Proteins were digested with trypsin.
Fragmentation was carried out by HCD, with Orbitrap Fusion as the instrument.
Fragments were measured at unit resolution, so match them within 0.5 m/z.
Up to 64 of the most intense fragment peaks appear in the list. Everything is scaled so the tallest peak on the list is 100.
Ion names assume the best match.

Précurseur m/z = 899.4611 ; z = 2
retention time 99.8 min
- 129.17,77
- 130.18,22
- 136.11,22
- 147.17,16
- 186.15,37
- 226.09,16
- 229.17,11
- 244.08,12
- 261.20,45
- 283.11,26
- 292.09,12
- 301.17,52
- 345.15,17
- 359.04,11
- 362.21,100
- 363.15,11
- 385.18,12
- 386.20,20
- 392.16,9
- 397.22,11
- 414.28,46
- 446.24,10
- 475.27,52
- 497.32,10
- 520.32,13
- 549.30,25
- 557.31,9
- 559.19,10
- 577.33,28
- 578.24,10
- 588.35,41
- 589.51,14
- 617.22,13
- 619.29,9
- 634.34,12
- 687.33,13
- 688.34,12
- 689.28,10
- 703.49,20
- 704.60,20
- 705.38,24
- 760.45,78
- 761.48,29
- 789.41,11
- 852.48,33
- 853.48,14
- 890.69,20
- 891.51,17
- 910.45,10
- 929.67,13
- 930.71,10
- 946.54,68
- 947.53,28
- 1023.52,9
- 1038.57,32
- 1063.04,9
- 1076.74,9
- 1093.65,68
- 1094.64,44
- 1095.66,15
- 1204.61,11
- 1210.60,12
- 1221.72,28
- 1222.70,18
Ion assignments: 147.17: y1, 261.20: y2, 362.21: y3, 475.27: y4, 588.35: y5, 703.49: y6, 760.45: y7, 946.54: y8, 1093.65: y9, 1221.72: y10, 186.15: b2, 301.17: b3, 414.28: b4, 577.33: b5, 705.38: b6, 852.48: b7, 1038.57: b8, 1210.60: b10, 129.17: y1-18, 1204.61: y10-17, 283.11: b3-18, 397.22: b4-17, 687.33: b6-18, 386.20: a4, 549.30: a5, 890.69: prec-18^2, 136.11: Imm-Y, 363.15: y3 isotope, 578.24: b5 isotope, 589.51: y5 isotope, 761.48: y7 isotope, 853.48: b7 isotope, 947.53: y8 isotope, 1094.64: y9 isotope, 1222.70: y10 isotope
Sequence: GKDLYQFWGDIITNK [0.99]
Molecular formula: C84H124N20O24
Theoretical neutral mass: 1796.9097 Da
Bonds covered: 13 of 14
Precursor neutral mass: 1796.908 Da
Stretches of unproven order: G1-K2